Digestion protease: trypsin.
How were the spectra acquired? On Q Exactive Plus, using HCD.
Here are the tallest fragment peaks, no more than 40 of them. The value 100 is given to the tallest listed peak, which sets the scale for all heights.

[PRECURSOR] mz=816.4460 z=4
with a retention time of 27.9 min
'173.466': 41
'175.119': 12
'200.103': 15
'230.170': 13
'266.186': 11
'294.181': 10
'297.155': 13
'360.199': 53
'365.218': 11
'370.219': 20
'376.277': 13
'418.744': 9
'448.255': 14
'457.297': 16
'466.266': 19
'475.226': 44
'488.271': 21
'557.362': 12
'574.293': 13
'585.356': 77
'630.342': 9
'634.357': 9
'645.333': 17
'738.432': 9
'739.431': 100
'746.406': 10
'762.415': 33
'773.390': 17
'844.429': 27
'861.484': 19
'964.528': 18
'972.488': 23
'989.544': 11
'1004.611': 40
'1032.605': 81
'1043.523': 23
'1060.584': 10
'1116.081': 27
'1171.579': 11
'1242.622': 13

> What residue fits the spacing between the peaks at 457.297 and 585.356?
Peak-to-peak difference 128.059; matches glutamine (Q), residue mass 128.059.

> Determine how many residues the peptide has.
It contains 30 residues.

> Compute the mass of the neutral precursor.
3261.755 Da, where the mass equals 4 times (m/z − 1.00728).

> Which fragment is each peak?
[(175.12, "y1"), (200.10, "internal-AQ"), (230.17, "cleaved tag"), (294.18, "internal-PPV"), (297.16, "internal-PAQ"), (360.20, "y3"), (365.22, "internal-PPGI"), (448.26, "internal-PGPPV"), (457.30, "b2"), (466.27, "internal-PPGIT"), (475.23, "y4"), (557.36, "a3"), (574.29, "y5"), (585.36, "b3"), (645.33, "y6"), (739.43, "b5"), (773.39, "y7"), (844.43, "y8"), (972.49, "y9"), (1004.61, "a8"), (1032.61, "b8"), (1043.52, "y10"), (1116.08, "y22^2"), (1171.58, "y11"), (1242.62, "y12")]

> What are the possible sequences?
(+229.16)-VQQPGPPVPPGITPAQVQAQAQAQAVN(+0.98)GQR, near certain

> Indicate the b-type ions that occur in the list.
b2, b3, b5 and b8.

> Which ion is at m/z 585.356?
The m/z 585.356 peak is b3, meaning the first 3 residues (VQQ), charge 1+.